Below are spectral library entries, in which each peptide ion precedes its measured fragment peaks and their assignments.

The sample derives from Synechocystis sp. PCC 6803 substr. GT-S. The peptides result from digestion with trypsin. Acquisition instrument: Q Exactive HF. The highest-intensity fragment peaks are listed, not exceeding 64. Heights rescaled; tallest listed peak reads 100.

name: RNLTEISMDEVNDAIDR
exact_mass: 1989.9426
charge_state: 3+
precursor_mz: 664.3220
moz: [147.11,155.08,159.09,173.13,175.12,183.11,191.08,201.12,210.02,219.08,226.12,235.14,245.08,247.07,290.14,295.14,301.12,334.11,384.23,398.72,403.23,407.72,474.27,485.28,548.27,588.29,589.29,609.92,610.00,614.32,622.86,632.87,637.86,647.29,654.86,655.36,666.00,666.31,666.67,673.38,696.32,699.41,703.34,708.90,726.89,727.41,735.37,763.12,784.40,796.43,802.40,814.44,816.46,865.98,914.51,915.49,931.45,945.48,1029.47,1046.47,1060.51,1177.52,1189.56,1264.55]
rel_int: [14,5,38,13,28,8,4,6,5,5,6,4,19,7,17,4,4,14,6,8,14,8,28,5,5,5,30,4,40,53,16,8,16,6,45,55,4,54,18,13,4,6,100,37,5,56,4,5,8,21,39,48,8,8,28,8,23,16,8,36,17,6,42,5]
label: [null,null,null,"int IS-CO","y1","int IS-H2O","int SM-CO","int IS",null,"int SM",null,null,"int DE","int MD","y2",null,null,"int SMD","b3","b7-H2O++","y3","b7++","y4","b4",null,null,"y5",null,null,"b5",null,null,null,null,null,null,null,null,null,null,null,"a6","y6",null,null,"b6",null,null,"y7-H2O","b7-H2O","y7","b7",null,null,null,null,"y8","b8",null,"y9","b9","y10","b10","y11"]
Chance of being right: 0.99

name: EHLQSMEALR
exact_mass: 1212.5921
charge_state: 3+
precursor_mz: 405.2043
moz: [86.10,101.07,102.06,104.05,110.07,120.08,127.09,129.10,130.09,136.08,145.10,147.11,149.02,155.08,157.13,159.11,173.09,175.12,185.16,186.12,210.03,212.02,240.13,249.10,258.14,267.11,268.17,276.16,288.20,329.18,359.24,362.18,380.19,389.23,398.73,407.74,408.23,414.27,426.23,426.73,460.28,470.27,488.28,508.25,515.29,515.80,539.32,547.31,571.31,577.27,595.28,598.39,600.41,619.32,637.31,660.39,668.36,701.39,706.35,713.49,717.41]
rel_int: [21,2,6,12,2,4,3,7,4,3,4,10,1,16,1,1,1,10,3,2,3,2,1,2,3,3,4,4,4,1,10,1,3,2,3,100,2,1,3,1,2,4,20,2,1,1,1,12,1,6,6,2,1,3,1,12,3,4,1,1,46]
label: ["L/I immonium","Q immonium","a1","M immonium","H immonium",null,null,null,null,null,null,null,null,null,null,null,null,"y1",null,null,null,null,null,"b2-H2O",null,"b2",null,null,"y2","int LQS","y3","b3-H2O","b3",null,null,null,null,null,null,null,null,"y4-H2O","y4","b4",null,null,null,null,null,"b5-H2O","b5",null,null,"y5",null,null,null,null,"y6",null,null]
Chance of being right: 0.99